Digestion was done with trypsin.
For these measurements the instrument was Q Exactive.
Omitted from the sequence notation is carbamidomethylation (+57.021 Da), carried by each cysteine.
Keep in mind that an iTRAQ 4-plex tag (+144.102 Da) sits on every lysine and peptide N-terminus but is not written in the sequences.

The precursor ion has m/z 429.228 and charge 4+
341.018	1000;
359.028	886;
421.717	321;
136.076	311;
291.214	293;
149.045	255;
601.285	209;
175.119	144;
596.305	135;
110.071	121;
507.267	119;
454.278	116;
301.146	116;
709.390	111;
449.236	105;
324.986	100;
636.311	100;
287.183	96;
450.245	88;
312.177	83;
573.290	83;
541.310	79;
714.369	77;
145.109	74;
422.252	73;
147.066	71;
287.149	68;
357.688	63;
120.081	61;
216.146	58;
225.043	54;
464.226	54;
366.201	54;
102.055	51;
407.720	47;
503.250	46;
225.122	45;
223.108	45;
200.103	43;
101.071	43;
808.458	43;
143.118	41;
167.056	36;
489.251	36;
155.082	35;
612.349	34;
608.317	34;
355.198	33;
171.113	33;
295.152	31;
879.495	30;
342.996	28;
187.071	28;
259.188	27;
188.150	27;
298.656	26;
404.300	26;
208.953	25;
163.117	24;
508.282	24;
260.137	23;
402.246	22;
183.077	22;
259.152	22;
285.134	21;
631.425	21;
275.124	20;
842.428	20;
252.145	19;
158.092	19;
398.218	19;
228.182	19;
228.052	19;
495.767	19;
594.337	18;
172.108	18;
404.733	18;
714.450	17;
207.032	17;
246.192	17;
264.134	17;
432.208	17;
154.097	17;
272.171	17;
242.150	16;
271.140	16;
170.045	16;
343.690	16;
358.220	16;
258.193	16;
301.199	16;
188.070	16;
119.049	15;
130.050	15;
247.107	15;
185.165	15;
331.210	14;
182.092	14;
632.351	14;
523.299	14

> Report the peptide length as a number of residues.
The peptide has 14 residues.

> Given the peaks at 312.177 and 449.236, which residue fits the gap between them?
Spacing 137.059 -> histidine (H), residue mass 137.059.

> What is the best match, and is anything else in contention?
AAYGEAQAVLFHHR
P(correct): 0.99

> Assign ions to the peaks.
| m/z | ion |
|---|---|
| 101.071 | Q immonium |
| 102.055 | E immonium |
| 110.071 | H immonium |
| 120.081 | F immonium |
| 136.076 | Y immonium |
| 145.109 | intact tag |
| 158.092 | y1-NH3 |
| 175.119 | y1 |
| 188.150 | a1 |
| 216.146 | b1 |
| 225.122 | y3++ |
| 259.188 | a2 |
| 271.140 | int(AQA) |
| 287.183 | b2 |
| 295.152 | y2-NH3 |
| 298.656 | y4++ |
| 312.177 | y2 |
| 355.198 | y5++ |
| 398.218 | int(LFH) |
| 404.733 | y6++ |
| 422.252 | a3 |
| 432.208 | y3-NH3 |
| 449.236 | y3 |
| 450.245 | b3 |
| 495.767 | y8-NH3++ |
| 507.267 | b4 |
| 596.305 | y4 |
| 608.317 | a5 |
| 636.311 | b5 |
| 709.390 | y5 |
| 714.369 | y12++ |
| 808.458 | y6 |
| 879.495 | y7 |